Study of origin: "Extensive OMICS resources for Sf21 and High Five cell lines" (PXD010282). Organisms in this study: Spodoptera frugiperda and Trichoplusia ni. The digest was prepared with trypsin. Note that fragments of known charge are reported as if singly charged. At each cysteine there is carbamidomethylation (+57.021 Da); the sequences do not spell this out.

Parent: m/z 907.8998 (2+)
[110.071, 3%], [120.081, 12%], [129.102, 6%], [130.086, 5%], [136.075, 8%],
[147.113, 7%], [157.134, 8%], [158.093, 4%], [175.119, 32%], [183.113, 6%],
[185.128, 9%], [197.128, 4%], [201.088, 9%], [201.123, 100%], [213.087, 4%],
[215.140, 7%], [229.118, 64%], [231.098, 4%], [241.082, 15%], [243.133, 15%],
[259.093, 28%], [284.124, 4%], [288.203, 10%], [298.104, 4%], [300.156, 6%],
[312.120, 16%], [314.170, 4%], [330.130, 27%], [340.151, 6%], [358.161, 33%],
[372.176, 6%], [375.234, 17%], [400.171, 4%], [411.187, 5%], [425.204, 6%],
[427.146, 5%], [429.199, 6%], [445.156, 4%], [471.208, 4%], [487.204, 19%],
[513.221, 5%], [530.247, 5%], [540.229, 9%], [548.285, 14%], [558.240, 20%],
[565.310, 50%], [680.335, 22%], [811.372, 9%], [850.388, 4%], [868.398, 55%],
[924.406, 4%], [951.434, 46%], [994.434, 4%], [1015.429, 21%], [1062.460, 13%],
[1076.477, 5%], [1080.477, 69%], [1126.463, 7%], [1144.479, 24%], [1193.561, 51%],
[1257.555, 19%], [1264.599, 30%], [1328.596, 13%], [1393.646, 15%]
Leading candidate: DLEEALEM[Oxidation]GMDW[Trp->Kynurenin]SLR, probable, 90%
Chemical formula: C75H119N19O29S2; Calculated mass: 1813.7863 Da; Mass error: -0.7 ppm; Matched intensity: 87%; Cleavages seen: 14 of 14; Precursor neutral mass: 1813.785 Da; Residues the ladder does not order: none
What each peak is: 157.13 -> AL-CO internal, 158.09 -> y1-NH3, 175.12 -> y1, 185.13 -> AL internal, 201.09 -> EA internal, 201.12 -> a2, 215.14 -> LE-CO internal, 229.12 -> b2, 231.10 -> EE-CO internal, 241.08 -> EE-H2O internal, 243.13 -> LE internal, 259.09 -> EE internal, 288.20 -> y2, 312.12 -> EEA-H2O internal, 314.17 -> EAL internal, 330.13 -> EEA internal, 340.15 -> b3-H2O, 358.16 -> b3, 372.18 -> LEE internal, 375.23 -> y3, 487.20 -> b4, 530.25 -> a5, 540.23 -> b5-H2O, 548.29 -> y4-NH3, 558.24 -> b5, 565.31 -> y4, 680.34 -> y5, 811.37 -> y6, 850.39 -> y14++, 868.40 -> y7, 951.43 -> y8-CH4SO, 1015.43 -> y8, 1080.48 -> y9-CH4SO, 1126.46 -> y9-H2O, 1144.48 -> y9, 1193.56 -> y10-CH4SO, 1257.56 -> y10, 1264.60 -> y11-CH4SO, 1328.60 -> y11, 1393.65 -> y12-CH4SO